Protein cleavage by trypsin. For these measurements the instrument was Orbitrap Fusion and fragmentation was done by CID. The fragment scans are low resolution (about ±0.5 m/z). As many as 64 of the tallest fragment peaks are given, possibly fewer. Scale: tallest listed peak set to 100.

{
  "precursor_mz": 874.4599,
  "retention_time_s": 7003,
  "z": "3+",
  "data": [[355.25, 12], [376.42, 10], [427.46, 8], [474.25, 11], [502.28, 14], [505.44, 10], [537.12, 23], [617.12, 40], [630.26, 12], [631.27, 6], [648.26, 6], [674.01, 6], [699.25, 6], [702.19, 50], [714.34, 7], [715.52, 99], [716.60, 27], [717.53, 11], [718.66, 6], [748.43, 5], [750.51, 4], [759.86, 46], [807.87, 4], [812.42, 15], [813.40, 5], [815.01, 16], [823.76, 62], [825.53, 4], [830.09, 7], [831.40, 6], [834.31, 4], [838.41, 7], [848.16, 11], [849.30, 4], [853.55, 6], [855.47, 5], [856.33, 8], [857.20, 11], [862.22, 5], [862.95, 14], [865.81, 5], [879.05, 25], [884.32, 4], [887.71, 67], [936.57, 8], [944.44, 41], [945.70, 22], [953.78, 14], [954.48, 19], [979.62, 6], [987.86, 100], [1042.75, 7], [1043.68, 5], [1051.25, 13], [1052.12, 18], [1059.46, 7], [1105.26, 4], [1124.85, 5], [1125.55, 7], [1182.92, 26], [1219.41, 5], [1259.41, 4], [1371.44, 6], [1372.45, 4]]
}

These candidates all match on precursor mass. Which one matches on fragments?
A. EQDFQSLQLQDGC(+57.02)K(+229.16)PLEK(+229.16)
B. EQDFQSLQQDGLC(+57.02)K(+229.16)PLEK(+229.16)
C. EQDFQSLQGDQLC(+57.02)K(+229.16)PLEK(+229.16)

B = EQDFQSLQQDGLC(+57.02)K(+229.16)PLEK(+229.16).

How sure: high
Assigned peaks: 355.25 -> b3-H2O, 376.42 -> y1, 502.28 -> b4-H2O, 505.44 -> y2, 537.12 -> y5 2+, 617.12 -> y6 2+, 648.26 -> b5, 702.19 -> y8 2+, 715.52 -> y4, 716.60 -> y4 13C, 759.86 -> y9 2+, 823.76 -> y10 2+, 848.16 -> b7, 849.30 -> b7 13C, 887.71 -> y11 2+, 944.44 -> y12 2+, 953.78 -> b14 2+, 987.86 -> y13 2+, 1182.92 -> y16 2+, 1219.41 -> b10